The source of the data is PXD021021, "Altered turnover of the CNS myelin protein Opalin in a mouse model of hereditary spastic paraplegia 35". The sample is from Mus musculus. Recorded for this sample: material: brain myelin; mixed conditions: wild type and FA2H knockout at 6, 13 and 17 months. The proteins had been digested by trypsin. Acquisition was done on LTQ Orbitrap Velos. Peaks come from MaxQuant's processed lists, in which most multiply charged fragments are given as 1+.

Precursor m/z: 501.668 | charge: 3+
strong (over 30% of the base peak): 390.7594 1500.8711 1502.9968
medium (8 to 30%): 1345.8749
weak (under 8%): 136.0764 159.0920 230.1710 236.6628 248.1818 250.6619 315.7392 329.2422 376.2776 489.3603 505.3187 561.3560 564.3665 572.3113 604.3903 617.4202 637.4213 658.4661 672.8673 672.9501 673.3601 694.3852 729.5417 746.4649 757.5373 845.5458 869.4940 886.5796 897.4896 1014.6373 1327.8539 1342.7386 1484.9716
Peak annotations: y1 +K(tmt) = 376.2776 | y2 +L = 489.3603 | y3 +Q = 617.4202 | y4 +E = 746.4649 | b2 +(tmt)-K(tmt)A = 658.4661 | b3 +V = 757.5373 | b4 +E = 886.5796 | b5 +Q = 1014.6373 | b6(2+) +L = 564.3665 | a3 = 729.5417 | precursor = 1502.9968 | cleaved tag = 230.1710
Top hit: (tmt)-K(tmt)AVEQLK(tmt) [strong]
Mods: a TMT 6/10/11-plex tag on the N-terminus, a TMT 6/10/11-plex tag on K1 and a TMT 6/10/11-plex tag on K7 | Chemical formula: C60[13C]12H126N13[15N]3O17 | Theoretical neutral mass: 1501.9800 Da | Bonds covered: 5 of 6 | From protein: Guanine nucleotide-binding protein G(I)/G(S)/G(O) subunit gamma-4 (Gng4, P50153) | Location: 18-24 | Species: Mus musculus